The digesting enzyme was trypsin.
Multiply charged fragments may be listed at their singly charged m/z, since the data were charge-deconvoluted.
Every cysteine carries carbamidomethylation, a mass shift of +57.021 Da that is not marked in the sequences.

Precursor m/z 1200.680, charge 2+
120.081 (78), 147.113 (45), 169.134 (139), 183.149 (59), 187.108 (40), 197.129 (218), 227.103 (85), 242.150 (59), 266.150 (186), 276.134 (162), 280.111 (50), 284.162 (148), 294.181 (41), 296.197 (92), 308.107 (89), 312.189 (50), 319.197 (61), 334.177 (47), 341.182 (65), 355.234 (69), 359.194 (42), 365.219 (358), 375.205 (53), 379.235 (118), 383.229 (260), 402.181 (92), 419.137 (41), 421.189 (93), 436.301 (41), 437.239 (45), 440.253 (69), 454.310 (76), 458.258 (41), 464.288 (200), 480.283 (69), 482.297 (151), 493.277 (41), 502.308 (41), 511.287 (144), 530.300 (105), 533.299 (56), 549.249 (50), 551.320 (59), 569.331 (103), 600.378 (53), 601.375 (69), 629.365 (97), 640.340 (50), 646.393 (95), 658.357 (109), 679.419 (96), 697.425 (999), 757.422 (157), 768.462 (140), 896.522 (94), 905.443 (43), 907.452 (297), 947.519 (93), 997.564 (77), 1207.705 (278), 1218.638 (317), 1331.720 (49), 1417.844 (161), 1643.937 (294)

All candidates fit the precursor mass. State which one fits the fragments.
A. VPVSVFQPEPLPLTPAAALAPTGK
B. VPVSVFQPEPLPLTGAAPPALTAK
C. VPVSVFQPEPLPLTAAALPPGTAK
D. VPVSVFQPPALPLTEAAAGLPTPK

Candidate B, VPVSVFQPEPLPLTGAAPPALTAK.

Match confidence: 0.99
What each peak is:
| m/z | ion |
|---|---|
| 147.113 | y1 |
| 319.197 | y3 |
| 600.378 | y6 |
| 697.425 | y7 |
| 768.462 | y8 |
| 896.522 | y10 |
| 997.564 | y11 |
| 1207.705 | y13 |
| 1417.844 | y15 |
| 1643.937 | y17 |
| 197.129 | b2 |
| 296.197 | b3 |
| 383.229 | b4 |
| 482.297 | b5 |
| 629.365 | b6 |
| 757.422 | b7 |
| 679.419 | y7-18 |
| 365.219 | b4-18 |
| 464.288 | b5-18 |
| 169.134 | a2 |
| 355.234 | a4 |
| 601.375 | a6 |
| 187.108 | internal-VS |
| 227.103 | internal-PE |
| 266.150 | internal-APP |
| 276.134 | internal-FQ |
| 284.162 | internal-PVS |
| 294.181 | internal-PLT-18 |
| 312.189 | internal-PLT |
| 334.177 | internal-SVF |
| 375.205 | internal-VFQ |
| 379.235 | internal-PPAL |
| 437.239 | internal-PEPL |
| 440.253 | internal-PLTGA |
| 480.283 | internal-PPALT |
| 511.287 | internal-PLTGAA |
| 530.300 | internal-PVSVF |
| 551.320 | internal-PPALTA |
| 658.357 | internal-PVSVFQ |
| 120.081 | immonium F |